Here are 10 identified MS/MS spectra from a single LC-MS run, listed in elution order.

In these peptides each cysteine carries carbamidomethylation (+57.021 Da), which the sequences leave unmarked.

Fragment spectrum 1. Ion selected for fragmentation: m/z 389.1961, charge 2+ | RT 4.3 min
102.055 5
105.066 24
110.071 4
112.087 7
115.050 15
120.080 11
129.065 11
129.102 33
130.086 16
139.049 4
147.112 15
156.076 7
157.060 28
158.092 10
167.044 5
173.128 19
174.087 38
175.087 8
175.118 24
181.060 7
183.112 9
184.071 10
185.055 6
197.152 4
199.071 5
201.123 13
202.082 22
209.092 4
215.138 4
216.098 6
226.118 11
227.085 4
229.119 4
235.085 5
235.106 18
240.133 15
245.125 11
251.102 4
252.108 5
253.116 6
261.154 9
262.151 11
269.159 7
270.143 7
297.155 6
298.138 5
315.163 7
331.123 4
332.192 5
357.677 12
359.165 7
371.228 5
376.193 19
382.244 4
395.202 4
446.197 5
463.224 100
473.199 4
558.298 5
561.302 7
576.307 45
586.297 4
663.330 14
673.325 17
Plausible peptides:
- NSLSNSR: very high, 99%
Monoisotopic mass: 776.3777 Da
Error: -0.0 ppm
Neutral mass: 776.378 Da
Ion assignments:
  112.087 immonium R-NH3
  158.092 y1-NH3
  173.128 internal SL-CO
  174.087 a2
  175.118 y1
  183.112 internal SL-H2O
  184.071 b2-H2O
  185.055 b2-NH3
  201.123 internal SL
  202.082 b2
  245.125 y2-NH3
  262.151 y2
  297.155 b3-H2O
  298.138 b3-NH3
  315.163 b3
  359.165 y3-NH3
  376.193 y3
  446.197 y4-NH3
  463.224 y4
  558.298 y5-H2O
  576.307 y5

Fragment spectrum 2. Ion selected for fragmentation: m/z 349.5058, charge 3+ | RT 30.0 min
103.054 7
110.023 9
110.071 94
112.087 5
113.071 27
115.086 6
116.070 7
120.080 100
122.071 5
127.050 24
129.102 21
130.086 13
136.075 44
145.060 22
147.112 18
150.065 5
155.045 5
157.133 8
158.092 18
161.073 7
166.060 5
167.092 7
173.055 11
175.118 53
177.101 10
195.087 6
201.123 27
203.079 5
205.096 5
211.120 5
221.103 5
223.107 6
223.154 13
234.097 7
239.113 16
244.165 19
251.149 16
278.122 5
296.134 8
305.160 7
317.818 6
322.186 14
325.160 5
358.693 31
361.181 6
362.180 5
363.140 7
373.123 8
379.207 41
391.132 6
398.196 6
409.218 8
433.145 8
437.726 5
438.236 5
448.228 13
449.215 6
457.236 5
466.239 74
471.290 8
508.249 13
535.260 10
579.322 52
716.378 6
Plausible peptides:
- DGGTHLSGFR: very high, 99%
Monoisotopic mass: 1045.4941 Da
Error: +1.4 ppm
Neutral mass: 1045.496 Da
Ion assignments:
  110.071 immonium H
  112.087 immonium R-NH3
  120.080 immonium F
  145.060 a2
  155.045 b2-H2O
  158.092 y1-NH3
  173.055 b2
  175.118 y1
  177.101 internal GF-CO
  201.123 internal LS
  205.096 internal GF
  211.120 internal TH-CO
  221.103 internal TH-H2O
  223.154 internal HL-CO
  239.113 internal TH
  251.149 internal HL
  278.122 internal GTH-H2O
  296.134 internal GTH
  305.160 y2-NH3
  322.186 y2
  358.693 y6++
  362.180 y3-NH3
  379.207 y3
  409.218 y7++
  437.726 y8++
  448.228 y4-H2O
  449.215 y4-NH3
  457.236 y9-H2O++
  466.239 y4
  579.322 y5
  716.378 y6

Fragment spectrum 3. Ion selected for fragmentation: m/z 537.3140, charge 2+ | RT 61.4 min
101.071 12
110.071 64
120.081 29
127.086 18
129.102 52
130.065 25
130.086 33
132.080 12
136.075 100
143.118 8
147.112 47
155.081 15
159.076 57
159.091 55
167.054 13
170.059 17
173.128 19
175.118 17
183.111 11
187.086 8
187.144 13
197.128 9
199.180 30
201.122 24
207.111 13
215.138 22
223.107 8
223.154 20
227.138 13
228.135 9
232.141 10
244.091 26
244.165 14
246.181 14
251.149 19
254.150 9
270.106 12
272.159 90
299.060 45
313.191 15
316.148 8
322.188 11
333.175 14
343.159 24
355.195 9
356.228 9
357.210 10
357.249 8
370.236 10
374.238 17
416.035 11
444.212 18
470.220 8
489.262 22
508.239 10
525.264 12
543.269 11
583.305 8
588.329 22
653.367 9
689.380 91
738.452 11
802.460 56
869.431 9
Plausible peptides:
- TGLITVDQVK: very high, 99%
Monoisotopic mass: 1072.6128 Da
Error: +0.6 ppm
Neutral mass: 1072.613 Da
Ion assignments:
  101.071 immonium Q
  129.102 y1-H2O
  130.086 y1-NH3
  147.112 y1
  159.076 b2
  244.165 a3
  246.181 y2
  254.150 b3-H2O
  272.159 b3
  316.148 internal TVD
  343.159 internal VDQ
  356.228 y3-H2O
  357.210 y3-NH3
  374.238 y3
  489.262 y4
  588.329 y5
  689.380 y6
  802.460 y7

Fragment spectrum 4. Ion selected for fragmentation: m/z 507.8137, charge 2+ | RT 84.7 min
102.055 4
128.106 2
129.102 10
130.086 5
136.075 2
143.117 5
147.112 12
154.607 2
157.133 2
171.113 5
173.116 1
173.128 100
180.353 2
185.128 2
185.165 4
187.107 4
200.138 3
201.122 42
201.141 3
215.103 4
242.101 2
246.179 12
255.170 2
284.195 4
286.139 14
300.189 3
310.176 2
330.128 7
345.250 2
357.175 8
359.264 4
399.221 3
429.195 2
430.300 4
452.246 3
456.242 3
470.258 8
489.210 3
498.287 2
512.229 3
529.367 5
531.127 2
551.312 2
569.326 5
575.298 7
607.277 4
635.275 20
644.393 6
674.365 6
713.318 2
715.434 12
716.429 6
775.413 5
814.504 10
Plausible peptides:
- SLVADVALVK: very high, 99%
Monoisotopic mass: 1013.6121 Da
Error: +0.7 ppm
Neutral mass: 1013.613 Da
Ion assignments:
  129.102 y1-H2O
  130.086 y1-NH3
  143.117 internal VA-CO
  147.112 y1
  157.133 internal AL-CO
  171.113 internal VA
  173.128 a2
  185.128 internal AL
  187.107 internal DV-CO
  201.122 b2
  215.103 internal DV
  246.179 y2
  284.195 internal LVA
  286.139 internal VAD
  300.189 b3
  357.175 internal ADVA
  359.264 y3
  399.221 internal LVAD
  430.300 y4
  529.367 y5
  644.393 y6
  715.434 y7
  814.504 y8

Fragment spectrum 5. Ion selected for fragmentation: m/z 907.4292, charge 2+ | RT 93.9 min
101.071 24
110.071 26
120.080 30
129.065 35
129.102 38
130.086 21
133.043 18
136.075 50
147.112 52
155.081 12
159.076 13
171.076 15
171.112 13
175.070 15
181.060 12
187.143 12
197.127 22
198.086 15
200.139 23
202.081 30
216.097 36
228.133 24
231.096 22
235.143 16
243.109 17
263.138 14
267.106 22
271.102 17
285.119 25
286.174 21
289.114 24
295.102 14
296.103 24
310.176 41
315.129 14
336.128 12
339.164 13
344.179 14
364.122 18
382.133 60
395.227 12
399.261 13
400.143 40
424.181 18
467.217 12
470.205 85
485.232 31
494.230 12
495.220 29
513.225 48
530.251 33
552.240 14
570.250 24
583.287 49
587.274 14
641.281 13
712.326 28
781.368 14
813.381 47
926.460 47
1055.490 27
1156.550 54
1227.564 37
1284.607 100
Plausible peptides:
- GASSNLGATELTELCYK: very high, 99%
Monoisotopic mass: 1812.8564 Da
Error: -6.9 ppm
Neutral mass: 1812.844 Da
Ion assignments:
  101.071 a2
  129.065 b2
  129.102 y1-H2O
  130.086 y1-NH3
  133.043 immonium C(cam)
  136.075 immonium Y
  147.112 y1
  159.076 internal AS
  171.112 internal LG
  175.070 internal SS
  198.086 b3-H2O
  200.139 internal NL-CO
  202.081 internal SN
  216.097 b3
  228.133 internal NL
  231.096 internal TE
  271.102 internal SSN-H2O
  285.119 b4-H2O
  289.114 internal SSN
  310.176 y2
  344.179 internal TEL
  400.143 b5-NH3
  470.205 y3
  513.225 b6-NH3
  530.251 b6
  570.250 b7-NH3
  583.287 y4
  587.274 b7
  641.281 b8-NH3
  712.326 y5
  813.381 y6
  926.460 y7
  1156.550 y9
  1284.607 y11

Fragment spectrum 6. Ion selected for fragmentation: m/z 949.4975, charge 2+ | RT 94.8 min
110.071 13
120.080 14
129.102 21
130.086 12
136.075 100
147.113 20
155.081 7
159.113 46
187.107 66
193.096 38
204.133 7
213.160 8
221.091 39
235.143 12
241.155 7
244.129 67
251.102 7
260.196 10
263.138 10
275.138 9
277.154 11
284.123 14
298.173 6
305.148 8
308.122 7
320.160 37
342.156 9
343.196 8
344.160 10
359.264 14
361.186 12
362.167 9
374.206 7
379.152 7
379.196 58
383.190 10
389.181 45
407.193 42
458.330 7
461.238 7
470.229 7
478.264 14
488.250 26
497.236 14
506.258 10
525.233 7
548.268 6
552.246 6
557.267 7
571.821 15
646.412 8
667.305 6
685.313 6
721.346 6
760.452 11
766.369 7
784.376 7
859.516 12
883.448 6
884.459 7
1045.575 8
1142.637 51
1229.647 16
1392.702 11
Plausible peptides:
- SVGYVYSPGEVNSTVVLK: very high, 99%
Monoisotopic mass: 1896.9833 Da
Error: -1.5 ppm
Neutral mass: 1896.980 Da
Ion assignments:
  129.102 y1-H2O
  130.086 y1-NH3
  136.075 immonium Y
  147.113 y1
  155.081 internal PG
  159.113 a2
  187.107 b2
  193.096 internal GY-CO
  213.160 internal VL
  221.091 internal GY
  235.143 internal YV-CO
  244.129 b3
  251.102 internal YS
  260.196 y2
  263.138 internal YV
  284.123 internal PGE
  320.160 internal VGY
  359.264 y3
  379.196 a4
  383.190 internal PGEV
  389.181 b4-H2O
  407.193 b4
  458.330 y4
  478.264 a5
  488.250 b5-H2O
  497.236 internal PGEVN
  506.258 b5
  571.821 y11++
  646.412 y6
  760.452 y7
  859.516 y8
  1045.575 y10
  1142.637 y11

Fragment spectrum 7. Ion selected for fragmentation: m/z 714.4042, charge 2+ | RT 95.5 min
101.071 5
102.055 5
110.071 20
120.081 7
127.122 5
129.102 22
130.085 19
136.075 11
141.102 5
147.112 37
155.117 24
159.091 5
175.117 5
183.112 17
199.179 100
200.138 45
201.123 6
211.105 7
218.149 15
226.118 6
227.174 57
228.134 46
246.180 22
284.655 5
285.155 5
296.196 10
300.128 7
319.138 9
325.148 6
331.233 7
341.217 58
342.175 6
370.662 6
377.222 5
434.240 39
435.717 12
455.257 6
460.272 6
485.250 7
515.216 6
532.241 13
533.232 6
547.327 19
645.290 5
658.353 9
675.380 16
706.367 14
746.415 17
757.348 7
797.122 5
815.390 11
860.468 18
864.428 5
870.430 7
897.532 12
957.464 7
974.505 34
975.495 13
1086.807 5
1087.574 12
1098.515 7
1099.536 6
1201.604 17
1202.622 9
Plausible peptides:
- ILNLNNAQLGMVK: very high, 99%
Monoisotopic mass: 1426.7966 Da
Error: -1.9 ppm
Neutral mass: 1426.794 Da
Ion assignments:
  101.071 immonium Q
  129.102 y1-H2O
  130.085 y1-NH3
  147.112 y1
  199.179 a2
  200.138 internal LN-CO
  227.174 b2
  228.134 internal LN
  246.180 y2
  300.128 internal NNA
  341.217 b3
  342.175 internal NLN
  377.222 y3
  434.240 y4
  455.257 internal LNLN
  547.327 y5
  658.353 y6-NH3
  675.380 y6
  746.415 y7
  860.468 y8
  957.464 y9-NH3
  974.505 y9
  1087.574 y10

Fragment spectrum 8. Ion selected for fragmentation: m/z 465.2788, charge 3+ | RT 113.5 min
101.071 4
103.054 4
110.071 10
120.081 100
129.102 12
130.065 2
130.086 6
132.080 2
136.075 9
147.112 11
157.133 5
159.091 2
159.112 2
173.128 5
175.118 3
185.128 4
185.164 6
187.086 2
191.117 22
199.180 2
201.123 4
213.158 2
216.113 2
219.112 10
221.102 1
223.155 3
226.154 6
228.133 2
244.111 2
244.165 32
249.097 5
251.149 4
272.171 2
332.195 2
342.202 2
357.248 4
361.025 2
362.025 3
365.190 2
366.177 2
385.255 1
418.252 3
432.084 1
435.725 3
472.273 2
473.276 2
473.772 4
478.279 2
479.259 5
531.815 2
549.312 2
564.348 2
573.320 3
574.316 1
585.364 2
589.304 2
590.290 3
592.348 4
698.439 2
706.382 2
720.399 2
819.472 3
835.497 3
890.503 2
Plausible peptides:
- FALVQHILDIPK: very high, 99%
Monoisotopic mass: 1392.8129 Da
Error: +1.2 ppm
Neutral mass: 1392.815 Da
Ion assignments:
  101.071 immonium Q
  110.071 immonium H
  120.081 immonium F
  129.102 y1-H2O
  130.086 y1-NH3
  147.112 y1
  157.133 internal AL-CO
  185.128 internal AL
  185.164 internal LV-CO
  191.117 a2
  213.158 internal LV
  219.112 b2
  223.155 internal HI-CO
  226.154 y2-H2O
  228.133 internal VQ
  244.165 y2
  251.149 internal HI
  332.195 b3
  342.202 internal ILD
  357.248 y3
  365.190 internal VQH
  418.252 y7++
  472.273 y4
  473.276 y8-H2O++
  473.772 y8-NH3++
  478.279 internal LVQH
  479.259 internal HILD
  531.815 y9++
  585.364 y5
  698.439 y6
  835.497 y7

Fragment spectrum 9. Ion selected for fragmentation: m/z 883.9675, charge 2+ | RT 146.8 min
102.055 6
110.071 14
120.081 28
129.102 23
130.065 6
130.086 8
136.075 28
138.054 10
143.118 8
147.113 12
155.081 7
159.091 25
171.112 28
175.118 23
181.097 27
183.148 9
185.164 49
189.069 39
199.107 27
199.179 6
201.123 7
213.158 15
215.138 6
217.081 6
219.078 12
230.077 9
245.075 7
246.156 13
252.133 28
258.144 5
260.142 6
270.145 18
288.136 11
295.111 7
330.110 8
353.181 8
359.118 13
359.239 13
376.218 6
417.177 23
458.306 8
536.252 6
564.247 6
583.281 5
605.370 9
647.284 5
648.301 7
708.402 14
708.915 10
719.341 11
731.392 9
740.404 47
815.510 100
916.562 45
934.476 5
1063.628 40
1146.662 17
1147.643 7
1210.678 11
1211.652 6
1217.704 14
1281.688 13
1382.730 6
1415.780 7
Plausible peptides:
- MGVPTAM[+15.9949]FTPLFVIAR: very high, 99%
Monoisotopic mass: 1765.9259 Da
Error: -3.1 ppm
Neutral mass: 1765.920 Da
Ion assignments:
  120.081 immonium F
  171.112 internal PT-CO
  175.118 y1
  181.097 internal PT-H2O
  185.164 internal VI-CO
  189.069 b2
  199.107 internal PT
  213.158 internal VI
  219.078 internal AM[+15.9949]
  246.156 y2
  252.133 internal PTA-H2O
  260.142 a3
  270.145 internal PTA
  288.136 b3
  295.111 internal M[+15.9949]F
  359.239 y3
  417.177 internal PTAM[+15.9949]
  458.306 y4
  564.247 internal PTAM[+15.9949]F
  605.370 y5
  708.402 y13-CH4SO++
  731.392 y13-H2O++
  740.404 y13++
  815.510 y7
  916.562 y8
  1063.628 y9
  1146.662 y10-CH4SO
  1217.704 y11-CH4SO
  1281.688 y11
  1382.730 y12

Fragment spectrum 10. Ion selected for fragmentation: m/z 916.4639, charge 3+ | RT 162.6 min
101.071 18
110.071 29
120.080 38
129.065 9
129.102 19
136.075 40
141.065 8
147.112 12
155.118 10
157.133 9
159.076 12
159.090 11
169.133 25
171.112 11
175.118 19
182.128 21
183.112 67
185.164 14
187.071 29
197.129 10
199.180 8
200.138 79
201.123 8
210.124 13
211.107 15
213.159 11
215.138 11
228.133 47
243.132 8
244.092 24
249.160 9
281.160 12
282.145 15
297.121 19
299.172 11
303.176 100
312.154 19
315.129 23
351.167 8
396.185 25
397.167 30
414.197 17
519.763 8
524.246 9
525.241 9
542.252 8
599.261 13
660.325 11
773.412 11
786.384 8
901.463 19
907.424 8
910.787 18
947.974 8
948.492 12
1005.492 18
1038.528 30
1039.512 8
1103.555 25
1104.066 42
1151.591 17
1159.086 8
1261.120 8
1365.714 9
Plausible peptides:
- QVADQPVDSEAIETILHQIEIDQR: high, 90%
Monoisotopic mass: 2746.3774 Da
Error: -2.7 ppm
Neutral mass: 2746.370 Da
Ion assignments:
  101.071 a1
  110.071 immonium H
  159.076 internal AD-CO
  169.133 internal PV-CO
  171.112 internal VA
  175.118 y1
  187.071 internal AD
  197.129 internal PV
  200.138 a2
  210.124 b2-H2O
  211.107 b2-NH3
  215.138 internal TI
  228.133 b2
  243.132 internal IE
  244.092 internal DQ
  281.160 b3-H2O
  282.145 b3-NH3
  299.172 b3
  303.176 y2
  312.154 internal PVD
  315.129 internal ADQ
  396.185 b4-H2O
  397.167 b4-NH3
  414.197 b4
  519.763 y8++
  524.246 b5-H2O
  542.252 b5
  599.261 internal PVDSEA
  660.325 y5
  773.412 y6
  901.463 y7
  910.787 precursor-NH3+++
  947.974 y16++
  1005.492 y17++
  1038.528 y8
  1103.555 y19++
  1104.066 y19++ M+1
  1151.591 y9
  1159.086 y20-NH3++

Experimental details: Digestion of the proteins employed trypsin. Peptides were fragmented with HCD and the spectra were recorded on Q Exactive.